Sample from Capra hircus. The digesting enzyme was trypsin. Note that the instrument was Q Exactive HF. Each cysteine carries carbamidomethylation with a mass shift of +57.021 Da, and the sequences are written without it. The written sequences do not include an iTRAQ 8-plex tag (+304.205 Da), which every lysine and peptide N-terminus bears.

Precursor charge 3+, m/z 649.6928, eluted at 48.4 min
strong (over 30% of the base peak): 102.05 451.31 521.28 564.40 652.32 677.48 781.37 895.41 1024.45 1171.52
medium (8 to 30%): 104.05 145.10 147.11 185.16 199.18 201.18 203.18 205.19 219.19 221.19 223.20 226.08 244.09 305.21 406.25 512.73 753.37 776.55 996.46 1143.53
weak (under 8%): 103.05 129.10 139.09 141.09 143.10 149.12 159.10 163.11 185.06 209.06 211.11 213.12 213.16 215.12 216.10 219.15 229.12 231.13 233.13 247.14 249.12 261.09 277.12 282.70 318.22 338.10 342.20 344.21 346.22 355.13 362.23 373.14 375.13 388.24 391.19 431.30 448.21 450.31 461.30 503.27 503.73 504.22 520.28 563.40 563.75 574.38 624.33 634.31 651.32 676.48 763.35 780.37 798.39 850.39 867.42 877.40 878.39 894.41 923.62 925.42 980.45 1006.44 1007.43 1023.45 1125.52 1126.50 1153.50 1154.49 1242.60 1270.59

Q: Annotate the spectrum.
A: 102.05 [imm. E], 104.05 [imm. M], 185.16 [internal VI-CO], 213.16 [internal VI], 216.10 [internal EN-CO], 219.15 [internal FV-CO], 226.08 [internal EN-H2O], 244.09 [internal EN], 247.14 [internal FV], 249.12 [internal EF-CO], 261.09 [internal ME], 277.12 [internal EF], 282.70 [y2++], 305.21 [intact tag], 355.13 [internal ENE-H2O], 373.14 [internal ENE], 375.13 [internal MEN], 406.25 [b1+], 451.31 [y1+], 503.27 [b2-H2O+], 521.28 [b2+], 564.40 [y2+], 624.33 [a3+], 634.31 [b3-H2O+], 652.32 [b3+], 677.48 [y3+], 753.37 [a4+], 763.35 [b4-H2O+], 776.55 [y4+], 781.37 [b4+], 867.42 [a5+], 877.40 [b5-H2O+], 878.39 [b5-NH3+], 895.41 [b5+], 923.62 [y5+], 996.46 [a6+], 1006.44 [b6-H2O+], 1007.43 [b6-NH3+], 1024.45 [b6+], 1143.53 [a7+], 1153.50 [b7-H2O+], 1154.49 [b7-NH3+], 1171.52 [b7+], 1242.60 [a8+], 1270.59 [b8+]

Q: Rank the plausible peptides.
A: TDMENEFVIIK 0.99

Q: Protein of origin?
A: Keratin, type II cytoskeletal 8 (KRT8, A0A452F6A0), residues 194 to 204; the same sequence is also encoded elsewhere (other genes: 1).

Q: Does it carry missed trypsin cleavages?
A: No.

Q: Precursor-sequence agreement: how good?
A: Computed m/z 649.6954, giving -4.0 ppm error.

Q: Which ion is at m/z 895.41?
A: The peak at m/z 895.41 is b5+: the first 5 residues (TDMEN), charge 1+.